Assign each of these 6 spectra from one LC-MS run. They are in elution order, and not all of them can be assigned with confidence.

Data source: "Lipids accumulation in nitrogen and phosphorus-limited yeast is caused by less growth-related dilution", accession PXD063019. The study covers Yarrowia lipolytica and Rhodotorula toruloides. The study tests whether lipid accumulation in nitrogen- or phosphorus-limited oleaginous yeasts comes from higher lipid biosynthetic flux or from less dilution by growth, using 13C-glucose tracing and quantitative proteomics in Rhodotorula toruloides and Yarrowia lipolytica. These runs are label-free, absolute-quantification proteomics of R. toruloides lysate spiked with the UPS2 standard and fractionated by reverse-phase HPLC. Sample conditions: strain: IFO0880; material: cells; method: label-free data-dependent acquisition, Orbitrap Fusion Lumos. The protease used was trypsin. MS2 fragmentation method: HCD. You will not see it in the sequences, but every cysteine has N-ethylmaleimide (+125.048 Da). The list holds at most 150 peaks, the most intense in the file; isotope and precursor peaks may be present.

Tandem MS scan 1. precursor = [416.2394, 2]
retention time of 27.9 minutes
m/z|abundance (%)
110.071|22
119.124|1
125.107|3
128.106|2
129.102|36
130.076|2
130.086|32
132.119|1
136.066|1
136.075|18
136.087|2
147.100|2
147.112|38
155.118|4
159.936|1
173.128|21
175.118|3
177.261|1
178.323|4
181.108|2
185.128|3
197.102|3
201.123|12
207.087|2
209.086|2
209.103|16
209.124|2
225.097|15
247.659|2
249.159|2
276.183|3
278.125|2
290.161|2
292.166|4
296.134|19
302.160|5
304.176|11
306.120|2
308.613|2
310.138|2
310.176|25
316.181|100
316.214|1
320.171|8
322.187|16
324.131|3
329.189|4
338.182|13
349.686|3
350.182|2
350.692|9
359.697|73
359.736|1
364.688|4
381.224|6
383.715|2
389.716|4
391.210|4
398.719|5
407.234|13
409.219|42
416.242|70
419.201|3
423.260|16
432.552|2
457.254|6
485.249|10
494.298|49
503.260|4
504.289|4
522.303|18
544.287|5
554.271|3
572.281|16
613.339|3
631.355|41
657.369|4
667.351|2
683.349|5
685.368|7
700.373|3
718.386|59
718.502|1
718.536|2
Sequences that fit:
#1 LSHALYK (prob. 0.99)
Peptide ends: one end was not made by the enzyme
Fragment annotation: imm. H at 110.071, y1-H2O at 129.102, y1-NH3 at 130.086, imm. Y at 136.075, y1 at 147.112, a2 at 173.128, internal-HA-CO at 181.108, internal-AL at 185.128, internal-SH-CO at 197.102, b2 at 201.123, internal-SH-H2O at 207.087, internal-HA at 209.103, internal-SH at 225.097, internal-SHA-H2O at 278.125, y2-H2O at 292.166, internal-SHA at 296.134, y2 at 310.176, y5²⁺ at 316.181, b3-H2O at 320.171, internal-HAL at 322.187, b3 at 338.182, y6-H2O²⁺ at 350.692, y6²⁺ at 359.697, a4 at 381.224, b4-H2O at 391.210, precursor-H2O²⁺ at 407.234, b4 at 409.219, precursor²⁺ at 416.242, y3 at 423.260, internal-HALY at 485.249, y4 at 494.298, b5-H2O at 504.289, b5 at 522.303, y5 at 631.355, a6 at 657.369, b6-H2O at 667.351, b6 at 685.368, y6-H2O at 700.373, y6 at 718.386

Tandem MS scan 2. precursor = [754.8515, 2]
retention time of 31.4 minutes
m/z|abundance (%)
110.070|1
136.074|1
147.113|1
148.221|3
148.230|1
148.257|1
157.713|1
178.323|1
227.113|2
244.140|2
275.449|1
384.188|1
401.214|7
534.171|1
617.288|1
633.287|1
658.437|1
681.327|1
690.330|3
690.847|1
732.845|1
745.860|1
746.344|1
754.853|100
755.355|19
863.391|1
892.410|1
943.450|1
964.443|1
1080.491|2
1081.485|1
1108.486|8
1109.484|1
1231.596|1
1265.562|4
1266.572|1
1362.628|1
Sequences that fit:
#1 SRPSTYAESEPRE (prob. 0.90)
Peptide ends: one end was not made by the enzyme
Fragment annotation: imm. Y at 136.074, b2-NH3 at 227.113, b2 at 244.140, y3-NH3 at 384.188, y3 at 401.214, y5 at 617.288, y11²⁺ at 633.287, b12²⁺ at 681.327, precursor²⁺ at 754.853, precursor²⁺ isotope at 755.355, b8 at 892.410, a10 at 1080.491, b10 at 1108.486, b10 isotope at 1109.484, y11 at 1265.562, y11 isotope at 1266.572

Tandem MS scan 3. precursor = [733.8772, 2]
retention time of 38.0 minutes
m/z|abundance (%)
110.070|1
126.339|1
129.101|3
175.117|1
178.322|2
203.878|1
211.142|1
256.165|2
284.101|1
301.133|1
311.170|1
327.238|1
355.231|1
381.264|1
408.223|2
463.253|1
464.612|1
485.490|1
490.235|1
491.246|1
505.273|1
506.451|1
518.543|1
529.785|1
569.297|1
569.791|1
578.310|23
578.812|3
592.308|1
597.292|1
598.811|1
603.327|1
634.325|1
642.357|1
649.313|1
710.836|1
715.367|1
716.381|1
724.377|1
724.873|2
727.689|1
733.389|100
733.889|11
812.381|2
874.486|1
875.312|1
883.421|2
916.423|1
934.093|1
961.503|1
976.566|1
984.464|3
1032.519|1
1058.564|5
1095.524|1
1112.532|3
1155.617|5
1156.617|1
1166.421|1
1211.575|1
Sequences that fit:
#1 VGVVQTAYAN[Deamidated]GASTK (prob. 0.95)
Fragment annotation: a2 at 129.101, b3 at 256.165, a4 at 327.238, b4 at 355.231, y5 at 463.253, y12-H2O²⁺ at 597.292, y7 at 649.313, precursor-H2O²⁺ at 724.873, y8 at 812.381, y9 at 883.421, y10 at 984.464, y11 at 1112.532, y12 at 1211.575

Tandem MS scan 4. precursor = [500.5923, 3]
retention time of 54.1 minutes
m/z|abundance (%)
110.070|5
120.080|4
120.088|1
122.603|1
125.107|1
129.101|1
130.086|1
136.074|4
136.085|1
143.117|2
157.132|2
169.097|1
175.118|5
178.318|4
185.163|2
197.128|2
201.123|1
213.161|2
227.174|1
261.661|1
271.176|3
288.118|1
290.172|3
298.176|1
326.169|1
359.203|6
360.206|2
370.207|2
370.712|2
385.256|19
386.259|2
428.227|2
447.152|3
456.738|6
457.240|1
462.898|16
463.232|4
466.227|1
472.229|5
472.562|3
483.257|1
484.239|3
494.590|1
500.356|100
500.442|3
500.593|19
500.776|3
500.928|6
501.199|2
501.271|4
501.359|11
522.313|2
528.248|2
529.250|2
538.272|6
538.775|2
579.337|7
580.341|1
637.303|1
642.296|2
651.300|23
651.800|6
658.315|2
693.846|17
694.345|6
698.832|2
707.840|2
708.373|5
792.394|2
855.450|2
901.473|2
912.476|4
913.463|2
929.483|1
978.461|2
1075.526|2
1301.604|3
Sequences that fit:
#1 ILT[Dehydrated]DYGFEGHPLR (prob. 0.50)
#2 ILTD[Dehydrated]YGFEGHPLR (prob. 0.40)
Fragment annotation, taking the likeliest candidate: imm. H at 110.070, imm. F at 120.080, imm. Y at 136.074, y1 at 175.118, internal-LT[Dehydrated] at 197.128, b2 at 227.174, y4²⁺ at 261.661, y2-NH3 at 271.176, y5²⁺ at 290.172, y3 at 385.256, y3 isotope at 386.259, y7²⁺ at 428.227, y8²⁺ at 456.738, y8²⁺ isotope at 457.240, y12³⁺ at 462.898, y12³⁺ isotope at 463.232, precursor-H2O³⁺ at 494.590, precursor³⁺ at 500.593, precursor³⁺ isotope at 500.928, y4 at 522.313, y9²⁺ at 538.272, y9²⁺ isotope at 538.775, y5 at 579.337, y5 isotope at 580.341, y11²⁺ at 637.303, y12²⁺ at 693.846, y12²⁺ isotope at 694.345, y6 at 708.373, b7 at 792.394, y7 at 855.450, y8 at 912.476, b9 at 978.461, y9 at 1075.526

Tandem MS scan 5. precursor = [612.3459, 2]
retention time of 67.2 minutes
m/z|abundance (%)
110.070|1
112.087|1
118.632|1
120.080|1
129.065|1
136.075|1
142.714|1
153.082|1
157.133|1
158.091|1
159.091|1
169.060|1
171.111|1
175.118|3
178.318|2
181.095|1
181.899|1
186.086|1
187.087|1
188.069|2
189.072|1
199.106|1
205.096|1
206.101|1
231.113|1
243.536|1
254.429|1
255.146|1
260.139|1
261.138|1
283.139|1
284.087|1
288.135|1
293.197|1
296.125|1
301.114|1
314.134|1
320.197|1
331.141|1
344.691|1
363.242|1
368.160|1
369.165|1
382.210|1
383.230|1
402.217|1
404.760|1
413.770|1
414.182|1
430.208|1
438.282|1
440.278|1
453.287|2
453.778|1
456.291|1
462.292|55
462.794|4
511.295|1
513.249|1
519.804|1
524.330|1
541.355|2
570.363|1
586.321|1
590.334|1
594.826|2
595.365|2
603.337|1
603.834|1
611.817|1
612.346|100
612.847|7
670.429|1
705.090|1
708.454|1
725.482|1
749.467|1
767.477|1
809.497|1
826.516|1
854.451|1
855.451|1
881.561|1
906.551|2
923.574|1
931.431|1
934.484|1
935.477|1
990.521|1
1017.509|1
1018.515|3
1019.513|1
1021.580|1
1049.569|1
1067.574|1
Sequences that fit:
#1 GQDPTIAPLRR (prob. 0.85)
Peptide ends: one end was not made by the enzyme
Fragment annotation: imm. R-NH3 at 112.087, a2 at 158.091, b2-NH3 at 169.060, internal-PT-CO at 171.111, y1 at 175.118, internal-PT-H2O at 181.095, b2 at 186.086, b2 isotope at 187.087, internal-PT at 199.106, b3-NH3 at 284.087, internal-DPT-H2O at 296.125, b3 at 301.114, internal-DPT at 314.134, y6²⁺ at 363.242, internal-PTIA at 383.230, y7-H2O²⁺ at 404.760, internal-APLR at 438.282, y8-H2O²⁺ at 453.287, y8-NH3²⁺ at 453.778, y8²⁺ at 462.292, y8²⁺ isotope at 462.794, y9-NH3²⁺ at 511.295, y9²⁺ at 519.804, y4-NH3 at 524.330, y4 at 541.355, y5-NH3 at 595.365, precursor-H2O²⁺ at 603.337, precursor-NH3²⁺ at 603.834, precursor²⁺ at 612.346, precursor²⁺ isotope at 612.847, y6-NH3 at 708.454, y6 at 725.482, y7-NH3 at 809.497, y7 at 826.516, y8-NH3 at 906.551, y8 at 923.574, y9-NH3 at 1021.580, b10 at 1049.569

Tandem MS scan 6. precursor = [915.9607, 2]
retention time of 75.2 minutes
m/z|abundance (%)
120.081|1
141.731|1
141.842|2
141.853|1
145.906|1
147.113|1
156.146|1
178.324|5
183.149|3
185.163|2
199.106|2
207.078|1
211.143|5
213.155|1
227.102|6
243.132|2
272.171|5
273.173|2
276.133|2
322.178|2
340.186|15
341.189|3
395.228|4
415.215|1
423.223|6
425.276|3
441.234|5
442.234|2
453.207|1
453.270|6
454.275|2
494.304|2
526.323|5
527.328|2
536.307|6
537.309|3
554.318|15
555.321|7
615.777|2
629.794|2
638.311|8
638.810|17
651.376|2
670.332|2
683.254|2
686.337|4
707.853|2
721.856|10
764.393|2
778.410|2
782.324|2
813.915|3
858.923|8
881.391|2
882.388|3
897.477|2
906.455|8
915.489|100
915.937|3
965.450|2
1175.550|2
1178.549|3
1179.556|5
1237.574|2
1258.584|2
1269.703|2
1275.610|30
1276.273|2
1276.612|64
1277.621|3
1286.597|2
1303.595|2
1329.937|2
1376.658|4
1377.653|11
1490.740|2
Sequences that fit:
#1 LPELTPPEEDDVVTFK at M+2 (prob. 0.90)
Fragment annotation: imm. F at 120.081, y1 at 147.113, a2 at 183.149, b2 at 211.143, b3-H2O at 322.178, b3 at 340.186, b3 isotope at 341.189, y3 at 395.228, internal-DVVT at 415.215, a4 at 425.276, internal-PELT at 441.234, internal-PELT isotope at 442.234, b4 at 453.270, b4 isotope at 454.275, a5 at 526.323, a5 isotope at 527.328, b5-H2O at 536.307, b5-H2O isotope at 537.309, b5 at 554.318, b5 isotope at 555.321, y11-NH3²⁺ at 629.794, y11²⁺ at 638.311, y11²⁺ isotope at 638.810, b6 at 651.376, internal-PPEEDD at 683.254, precursor-NH3²⁺ at 906.455, y10 at 1178.549, y10 isotope at 1179.556, y11-NH3 at 1258.584, y11 at 1275.610, y11 isotope at 1276.612, y11 2nd isotope at 1277.621, y12 at 1376.658, y12 isotope at 1377.653